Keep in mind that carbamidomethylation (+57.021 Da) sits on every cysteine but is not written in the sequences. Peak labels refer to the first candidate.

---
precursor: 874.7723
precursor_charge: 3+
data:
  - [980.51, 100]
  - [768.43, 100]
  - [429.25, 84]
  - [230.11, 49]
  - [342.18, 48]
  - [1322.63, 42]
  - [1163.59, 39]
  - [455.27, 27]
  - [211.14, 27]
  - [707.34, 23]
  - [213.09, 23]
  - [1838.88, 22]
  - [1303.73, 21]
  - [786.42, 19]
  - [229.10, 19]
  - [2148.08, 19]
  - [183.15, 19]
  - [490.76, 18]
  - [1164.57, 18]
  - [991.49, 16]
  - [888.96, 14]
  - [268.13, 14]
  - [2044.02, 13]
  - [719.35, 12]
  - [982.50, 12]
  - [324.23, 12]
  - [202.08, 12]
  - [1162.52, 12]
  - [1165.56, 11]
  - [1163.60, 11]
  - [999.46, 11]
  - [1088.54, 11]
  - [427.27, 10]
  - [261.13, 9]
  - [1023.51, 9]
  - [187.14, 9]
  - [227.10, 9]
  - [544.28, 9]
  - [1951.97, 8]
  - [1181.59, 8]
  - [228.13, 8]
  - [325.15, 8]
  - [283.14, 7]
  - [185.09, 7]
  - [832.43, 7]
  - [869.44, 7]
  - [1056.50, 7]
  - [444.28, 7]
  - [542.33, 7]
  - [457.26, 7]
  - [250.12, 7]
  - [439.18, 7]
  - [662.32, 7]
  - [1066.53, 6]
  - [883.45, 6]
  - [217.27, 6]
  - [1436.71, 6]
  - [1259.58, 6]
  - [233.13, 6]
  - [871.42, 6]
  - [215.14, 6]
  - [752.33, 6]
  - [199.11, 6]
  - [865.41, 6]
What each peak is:
m/z 719.35: y6+
m/z 832.43: y7+ +I
m/z 1066.53: y9+ +PH
m/z 1163.59: y10+ +P
m/z 662.32: y11++ +C
m/z 1436.71: y12+ +I
m/z 1838.88: y16+
m/z 1951.97: y17+ +L
m/z 1181.59: y21-H2O++
m/z 325.15: b3-NH3+
Best match: QNVESLLSSIDICPPHITDAAWR, probability 0.90
Calculated monoisotopic mass: 2621.2908 Da
Precursor mass error: +1.6 ppm
Share of listed intensity explained: 11%
Bond coverage: 8 of 22
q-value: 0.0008
Protein match: COMM domain-containing protein 3 (commd3, Q5M9N2)
Organism: Danio rerio
Precursor neutral mass: 2621.295 Da
Order taken from the database: Q1-L6, S8-D11, P15-H16, T18-R23

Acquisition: Species: Danio rerio. The sample: material: regenerating mandible tissue. Digestion enzyme: trypsin. Mass spectrometer: Q Exactive HF. Fragments with a clear isotope pattern were recalculated as singly charged ions.